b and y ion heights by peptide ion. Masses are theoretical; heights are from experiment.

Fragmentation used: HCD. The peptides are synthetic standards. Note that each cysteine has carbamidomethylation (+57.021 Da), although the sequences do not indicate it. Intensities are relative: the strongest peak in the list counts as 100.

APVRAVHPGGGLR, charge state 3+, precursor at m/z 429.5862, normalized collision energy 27
175.1190	3	y1
278.6637	100	y6 2+
347.1932	2	y7 2+
366.2192	19	b7 2+
402.2459	7	y4
414.7456	1	b8 2+
443.2563	2	b9 2+
459.2674	29	y5
495.3038	1	b5
500.2778	2	b11 2+
556.3202	46	y6
559.8307	3	y11 2+
594.3722	18	b6
608.3571	5	y12 2+
731.4311	48	b7

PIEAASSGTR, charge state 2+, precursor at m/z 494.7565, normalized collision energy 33
175.1190	9	y1
211.1441	20	b2
340.1867	13	b3
411.2238	5	b4
420.2201	4	y4
507.2521	14	y5
578.2892	17	y6
649.3264	36	y7
778.3690	100	y8
891.4531	27	y9

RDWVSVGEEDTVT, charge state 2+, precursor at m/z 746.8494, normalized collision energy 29
120.0655	11	y1
219.1339	27	y2
272.1353	8	b2
320.1816	2	y3
400.7061	6	b7 2+
458.2146	13	b3
465.2274	6	b8 2+
529.7487	7	b9 2+
557.2831	92	b4
564.2512	1	y5
587.2622	5	b10 2+
637.7860	55	b11 2+
644.3151	35	b5
687.3203	2	b12 2+
743.3835	100	b6
750.3152	1	y7
800.4050	23	b7
929.4476	61	b8
936.4156	2	y9
1058.4901	33	b9
1173.5171	50	b10
1274.5648	57	b11
1373.6332	5	b12

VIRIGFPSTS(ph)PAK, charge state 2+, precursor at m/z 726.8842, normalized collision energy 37
147.1128	56	y1
213.1598	11	b2
218.1499	23	y2
315.2027	71	y3
369.2609	32	b3
392.2474	6	b7 2+
482.3449	7	b4
539.3664	14	b5
686.4348	100	b6
783.4875	10	b7
870.5196	54	b8
971.5673	8	b9

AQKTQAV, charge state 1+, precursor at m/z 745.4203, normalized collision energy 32
200.1030	73	b2
328.1979	42	b3
418.2296	14	y4
429.2456	100	b4
546.3246	66	y5
557.3042	56	b5
628.3413	48	b6

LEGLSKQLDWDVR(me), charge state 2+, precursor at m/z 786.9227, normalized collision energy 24
189.1346	6	y1
243.1339	2	b2
288.2030	100	y2
300.1554	7	b3
413.2395	6	b4
500.2715	3	b5
580.8066	9	y9 2+
589.3093	33	y4
628.3665	9	b6
637.3486	5	y10 2+
665.8593	44	y11 2+
704.3362	10	y5
730.3806	7	y12 2+
756.4250	11	b7
817.4203	11	y6
869.5091	7	b8
945.4789	20	y7
984.5360	29	b9
1073.5739	11	y8
1160.6058	12	y9
1170.6154	2	b10
1285.6423	63	b11
1384.7107	2	b12

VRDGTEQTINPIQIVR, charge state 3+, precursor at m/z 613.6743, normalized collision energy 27
175.1190	5	y1
256.1768	2	b2
274.1874	4	y2
329.6614	2	b6 2+
363.2371	39	y6 2+
387.2714	7	y3
393.6907	10	b7 2+
420.2585	22	y7 2+
428.2252	1	b4
444.2145	35	b8 2+
476.8005	1	y8 2+
500.7565	5	b9 2+
515.3300	25	y4
529.2729	4	b5
557.7780	8	b10 2+
606.3044	3	b11 2+
628.4141	9	y5
658.3155	14	b6
725.4669	94	y6
786.3741	19	b7
839.5098	100	y7
887.4218	40	b8
952.5938	8	y8
1000.5058	15	b9
1053.6415	3	y9
1114.5487	11	b10

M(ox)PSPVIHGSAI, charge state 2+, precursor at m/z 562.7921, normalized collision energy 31
132.1019	24	y1
203.1390	19	y2
245.0954	100	b2
290.1711	3	y3
299.1714	1	y6 2+
332.1275	31	b3
347.1925	4	y4
389.6995	9	b7 2+
397.2320	16	y8 2+
418.2102	17	b8 2+
440.7480	5	y9 2+
461.7262	24	b9 2+
484.2514	65	y5
489.2744	14	y10 2+
497.2448	16	b10 2+
528.2487	9	b5
597.3355	26	y6
641.3327	12	b6
696.4039	11	y7
778.3916	5	b7
793.4567	88	y8
880.4887	38	y9
922.4451	2	b9
977.5414	28	y10
993.4822	3	b10